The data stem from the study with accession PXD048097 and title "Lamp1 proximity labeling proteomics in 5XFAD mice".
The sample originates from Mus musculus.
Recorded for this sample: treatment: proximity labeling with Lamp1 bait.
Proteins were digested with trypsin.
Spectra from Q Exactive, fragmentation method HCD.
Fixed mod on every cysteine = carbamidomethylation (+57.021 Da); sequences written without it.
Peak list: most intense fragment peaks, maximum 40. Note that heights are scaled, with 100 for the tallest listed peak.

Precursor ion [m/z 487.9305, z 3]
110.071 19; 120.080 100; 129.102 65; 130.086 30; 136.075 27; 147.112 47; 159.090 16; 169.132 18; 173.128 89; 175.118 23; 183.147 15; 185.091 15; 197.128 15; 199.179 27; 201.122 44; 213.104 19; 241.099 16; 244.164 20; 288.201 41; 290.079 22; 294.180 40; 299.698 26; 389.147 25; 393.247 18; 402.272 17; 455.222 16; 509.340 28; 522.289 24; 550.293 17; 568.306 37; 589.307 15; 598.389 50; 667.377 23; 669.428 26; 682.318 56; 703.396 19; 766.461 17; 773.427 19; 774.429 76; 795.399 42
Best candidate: DPNKLVLCEVFK - almost certain
PTMs: only the fixed ones
Chemical formula: C66H108N16O19S
Backbone bonds with an ion: 8 of 11
Organism: Mus musculus
Assigned peaks: immonium F = 120.080; y1-H2O = 129.102; y1-NH3 = 130.086; y1 = 147.112; a2 = 185.091; y3 2+ = 197.128; y2 = 294.180; internal CEV = 389.147; y3 = 393.247; b4 = 455.222; y4 = 522.289; b5-H2O = 550.293; b5 = 568.306; b6 = 667.377; y5 = 682.318; y6 = 795.399